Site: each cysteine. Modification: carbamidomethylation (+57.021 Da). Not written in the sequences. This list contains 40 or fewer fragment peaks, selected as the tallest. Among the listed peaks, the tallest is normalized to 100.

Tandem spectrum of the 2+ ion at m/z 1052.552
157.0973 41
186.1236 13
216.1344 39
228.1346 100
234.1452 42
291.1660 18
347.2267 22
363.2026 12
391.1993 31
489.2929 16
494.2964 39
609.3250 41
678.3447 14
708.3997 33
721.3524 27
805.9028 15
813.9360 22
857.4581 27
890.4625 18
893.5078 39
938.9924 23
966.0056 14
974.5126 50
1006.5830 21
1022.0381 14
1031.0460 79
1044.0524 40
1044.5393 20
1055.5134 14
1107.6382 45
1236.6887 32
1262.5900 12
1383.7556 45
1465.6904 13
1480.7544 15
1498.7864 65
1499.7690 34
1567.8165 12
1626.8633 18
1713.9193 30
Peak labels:
234.1452 → y2
347.2267 → y3
494.2964 → y4
609.3250 → y5
708.3997 → y6
678.3447 → b6
1055.5134 → b9
805.9028 → b13²⁺
216.1344 → y2-H2O
1044.0524 → parent-NH3²⁺
391.1993 → int KDF
Best hit: IAYSKDFETLK(succ)VDFLSK
Estimated confidence: very low
Observed mass: 2103.089 Da

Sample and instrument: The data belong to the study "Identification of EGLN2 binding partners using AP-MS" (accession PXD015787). Species of origin: Homo sapiens. Conditions of this sample: material: cell lysate GST pull-down; extract: GST affinity purification, tryptic peptides. The proteins were cleaved with trypsin. Tandem mass spectra were obtained on Q Exactive by means of HCD fragmentation.